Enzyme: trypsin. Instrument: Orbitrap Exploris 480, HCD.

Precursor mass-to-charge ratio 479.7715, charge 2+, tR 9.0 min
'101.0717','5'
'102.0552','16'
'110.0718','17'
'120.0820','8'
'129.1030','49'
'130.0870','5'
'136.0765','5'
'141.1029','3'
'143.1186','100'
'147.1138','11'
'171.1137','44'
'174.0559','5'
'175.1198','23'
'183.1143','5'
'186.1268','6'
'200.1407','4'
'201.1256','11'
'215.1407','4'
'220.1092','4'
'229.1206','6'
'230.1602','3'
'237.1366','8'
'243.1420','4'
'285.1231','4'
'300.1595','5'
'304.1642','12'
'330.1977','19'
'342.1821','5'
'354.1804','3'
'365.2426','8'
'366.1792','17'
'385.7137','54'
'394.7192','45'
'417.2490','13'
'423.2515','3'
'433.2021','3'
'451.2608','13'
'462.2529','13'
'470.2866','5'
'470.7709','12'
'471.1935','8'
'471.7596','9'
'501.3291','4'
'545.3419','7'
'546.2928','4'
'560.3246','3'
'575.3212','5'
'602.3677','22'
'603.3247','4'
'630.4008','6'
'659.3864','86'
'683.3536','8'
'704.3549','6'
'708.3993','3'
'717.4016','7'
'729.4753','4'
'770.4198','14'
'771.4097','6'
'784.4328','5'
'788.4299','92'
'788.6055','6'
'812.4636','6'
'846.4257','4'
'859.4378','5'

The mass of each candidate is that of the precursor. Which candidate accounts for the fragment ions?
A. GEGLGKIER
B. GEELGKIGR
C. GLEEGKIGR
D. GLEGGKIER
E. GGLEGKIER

D
Number of matched b and y ions: 7 for A, 3 for B, 9 for C, 13 for D and 7 for E.

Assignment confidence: very high, 99%
Annotated peaks:
- 175.1198: y1
- 304.1642: y2
- 417.2490: y3
- 545.3419: y4
- 602.3677: y5
- 659.3864: y6
- 330.1977: y6++
- 788.4299: y7
- 394.7192: y7++
- 451.2608: y8++
- 171.1137: b2
- 300.1595: b3
- 784.4328: b8
- 770.4198: y7-H2O
- 771.4097: y7-NH3
- 385.7137: y7-H2O++
- 143.1186: a2
- 470.7709: precursor-H2O++
- 186.1268: int. GK
- 102.0552: immonium E